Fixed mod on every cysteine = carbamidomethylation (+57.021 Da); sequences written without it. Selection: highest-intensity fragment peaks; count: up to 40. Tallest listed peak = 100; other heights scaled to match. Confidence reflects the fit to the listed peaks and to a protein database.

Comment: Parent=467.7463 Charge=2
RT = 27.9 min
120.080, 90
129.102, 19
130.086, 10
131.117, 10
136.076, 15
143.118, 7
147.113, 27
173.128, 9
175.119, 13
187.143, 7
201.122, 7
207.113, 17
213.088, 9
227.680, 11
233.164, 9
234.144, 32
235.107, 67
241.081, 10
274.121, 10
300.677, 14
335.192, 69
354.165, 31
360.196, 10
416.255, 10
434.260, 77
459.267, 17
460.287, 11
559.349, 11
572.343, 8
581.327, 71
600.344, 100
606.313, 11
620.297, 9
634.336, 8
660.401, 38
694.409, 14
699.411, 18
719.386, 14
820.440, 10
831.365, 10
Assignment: [-18.0106]-EELFVTSK, probability 0.75
Fragment ions: immonium F (120.080), y1-H2O+ (129.102), y1-NH3+ (130.086), y1+ (147.113), VT-CO internal (173.128), VT internal (201.122), a2+ (213.088), y2+ (234.144), b2+ (241.081), y3+ (335.192), b3+ (354.165), y4+ (434.260), y5+ (581.327), y6+ (694.409)

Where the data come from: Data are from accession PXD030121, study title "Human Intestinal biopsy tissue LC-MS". The sample was sourced from Homo sapiens. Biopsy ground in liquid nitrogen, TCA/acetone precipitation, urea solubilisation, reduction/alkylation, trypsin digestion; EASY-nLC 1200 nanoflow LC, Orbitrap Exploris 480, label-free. Sample details: material: colon biopsy tissue; clinical group: severe ulcerative colitis; treatment: none (no infliximab history). Enzyme: trypsin. Run on Orbitrap Exploris 480, fragmented with HCD.